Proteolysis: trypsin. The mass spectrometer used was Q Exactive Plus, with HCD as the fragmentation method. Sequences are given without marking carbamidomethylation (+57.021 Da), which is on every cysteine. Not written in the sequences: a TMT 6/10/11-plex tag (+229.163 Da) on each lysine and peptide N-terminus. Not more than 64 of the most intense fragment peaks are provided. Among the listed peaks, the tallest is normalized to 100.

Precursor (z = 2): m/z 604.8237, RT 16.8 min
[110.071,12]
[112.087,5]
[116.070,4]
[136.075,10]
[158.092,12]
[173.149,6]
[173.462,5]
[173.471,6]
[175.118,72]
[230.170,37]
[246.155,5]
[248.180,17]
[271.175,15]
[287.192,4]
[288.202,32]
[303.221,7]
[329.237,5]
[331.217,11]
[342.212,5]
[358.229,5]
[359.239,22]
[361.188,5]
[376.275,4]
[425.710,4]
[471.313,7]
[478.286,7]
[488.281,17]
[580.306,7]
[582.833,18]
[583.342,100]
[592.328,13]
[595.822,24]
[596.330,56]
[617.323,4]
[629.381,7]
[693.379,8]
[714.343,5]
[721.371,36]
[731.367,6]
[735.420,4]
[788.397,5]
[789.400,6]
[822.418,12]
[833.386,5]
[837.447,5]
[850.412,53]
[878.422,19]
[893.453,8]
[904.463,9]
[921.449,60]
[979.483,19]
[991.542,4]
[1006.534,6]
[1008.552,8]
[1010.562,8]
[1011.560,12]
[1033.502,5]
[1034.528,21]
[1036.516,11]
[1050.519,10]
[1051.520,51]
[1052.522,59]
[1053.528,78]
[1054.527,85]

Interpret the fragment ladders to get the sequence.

The precursor m/z of 604.8237 at charge 2+ translates to a neutral mass of 1207.633 Da.

Take water plus a proton (19.018) as the start and read the y series from the C-terminus:
y1 175.118: +156.100 = R
y2 288.202: +113.084 = L/I
y3 359.239: +71.037 = A
y4 488.281: +129.042 = E
y5 617.323: +129.042 = E
y6 731.367: +114.044 = N
The whole peptide (MH+) lies 477.27 above the last y ion, matching a gap, perhaps F + T, after taking off the terminal +229.16

b ladder (N-terminus first), start = proton (1.007):
b1 331.217: +330.210 = T with the terminal +229.16
b2 478.286: +147.069 = F
b3 592.328: +114.042 = N
b4 721.371: +129.043 = E
b5 850.412: +129.041 = E
b6 921.449: +71.037 = A
b7 1034.528: +113.079 = L/I
From the last b ion up to MH+ less water: 156.10 = R

Calculated mass 1207.640 Da; matched peptide TFNEEALR. Caveat: nothing in these steps tells L from I.

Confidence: almost certain, 99%
Peaks accounted for: 175.118 y1 +R, 288.202 y2 +L, 359.239 y3 +A, 488.281 y4 +E, 617.323 y5 +E, 731.367 y6 +N, 331.217 b1 +T, 478.286 b2 +F, 592.328 b3 +N, 721.371 b4 +E, 850.412 b5 +E, 921.449 b6 +A, 1034.528 b7 +L, 158.092 y1-NH3, 271.175 y2-NH3, 342.212 y3-NH3, 714.343 y6-NH3, 833.386 b5-NH3, 303.221 a1, 693.379 a4, 822.418 a5, 893.453 a6, 1006.534 a7, 595.822 precursor-H2O^2+, 112.087 imm(R-NH3), 230.170 tag ion